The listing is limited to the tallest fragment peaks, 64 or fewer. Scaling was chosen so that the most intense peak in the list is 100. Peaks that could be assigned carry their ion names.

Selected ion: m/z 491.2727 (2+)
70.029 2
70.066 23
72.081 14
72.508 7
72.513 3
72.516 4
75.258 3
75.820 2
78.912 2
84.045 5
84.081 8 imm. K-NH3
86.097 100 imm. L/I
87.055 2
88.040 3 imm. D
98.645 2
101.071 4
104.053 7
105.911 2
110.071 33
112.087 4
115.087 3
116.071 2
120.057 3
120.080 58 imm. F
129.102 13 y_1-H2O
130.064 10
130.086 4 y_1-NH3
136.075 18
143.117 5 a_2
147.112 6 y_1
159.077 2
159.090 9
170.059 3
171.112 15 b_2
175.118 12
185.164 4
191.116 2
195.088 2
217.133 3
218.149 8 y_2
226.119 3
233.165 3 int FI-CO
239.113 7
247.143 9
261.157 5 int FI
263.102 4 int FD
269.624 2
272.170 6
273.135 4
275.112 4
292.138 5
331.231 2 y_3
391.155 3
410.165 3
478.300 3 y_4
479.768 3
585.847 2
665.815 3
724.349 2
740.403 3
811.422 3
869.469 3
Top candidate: LGAFDFIAK - 0.99
Mass error: -2.3 ppm
Explained intensity: 48%
Protein match: Sigma-54 dependent transcriptional regulator (atoC, A0A0K2GEN3)
Protein positions: 95-103
Species: Nitrospira moscoviensis
Neutral mass: 980.531 Da
Order not fixed by the main ion series: L1-G2, A3-D5

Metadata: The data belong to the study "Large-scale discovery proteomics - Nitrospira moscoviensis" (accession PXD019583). The sample analysed here came from Nitrospira moscoviensis. Proteolytic enzyme: trypsin. Tandem mass spectra were obtained on Q Exactive.